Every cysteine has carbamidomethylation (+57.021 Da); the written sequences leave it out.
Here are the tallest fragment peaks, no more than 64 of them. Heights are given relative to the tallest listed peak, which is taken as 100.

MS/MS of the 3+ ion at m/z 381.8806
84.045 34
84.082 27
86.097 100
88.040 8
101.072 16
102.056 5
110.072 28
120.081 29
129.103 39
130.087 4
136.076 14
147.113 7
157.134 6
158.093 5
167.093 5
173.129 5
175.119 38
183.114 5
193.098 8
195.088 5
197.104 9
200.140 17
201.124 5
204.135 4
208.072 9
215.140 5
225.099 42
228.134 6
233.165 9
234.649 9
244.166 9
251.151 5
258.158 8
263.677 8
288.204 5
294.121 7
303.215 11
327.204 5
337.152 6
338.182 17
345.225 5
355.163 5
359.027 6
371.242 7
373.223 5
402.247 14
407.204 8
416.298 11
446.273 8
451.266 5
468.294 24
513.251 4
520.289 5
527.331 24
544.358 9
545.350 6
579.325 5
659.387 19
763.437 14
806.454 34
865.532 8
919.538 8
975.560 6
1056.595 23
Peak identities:
84.045 imm(Q-NH3)
84.082 imm(K-NH3)
86.097 imm(L/I)
88.040 imm(D)
101.072 imm(Q)
110.072 imm(H)
120.081 imm(F)
158.093 y1-NH3
175.119 y1
197.104 a2
200.140 y3-NH3^2+
225.099 b2
251.151 int(HI)
303.215 y2
338.182 b3
416.298 y3
451.266 y7-H2O^2+
513.251 int(HIFD)
520.289 y8-NH3^2+
527.331 y4-NH3
544.358 y4
659.387 y5
806.454 y6
919.538 y7
1056.595 y8
Best match: SHIFDQLKR 0.99
Modified residues: none | Elemental formula: C51H82N16O14 | Theoretical neutral mass: 1142.6196 Da | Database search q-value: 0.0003 | Neutral mass: 1142.620 Da | Order not shown by the fragments: none

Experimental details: In terms of species, the sample is from Enterobacter cloacae. Conditions of this sample: strain: ATCC 23355; material: cell lysate; extract: streptavidin enrichment of click-labelled proteins. The digest was prepared with trypsin. Recorded on Q Exactive Plus. Where isotope peaks gave a fragment's charge, it was converted to its singly charged m/z.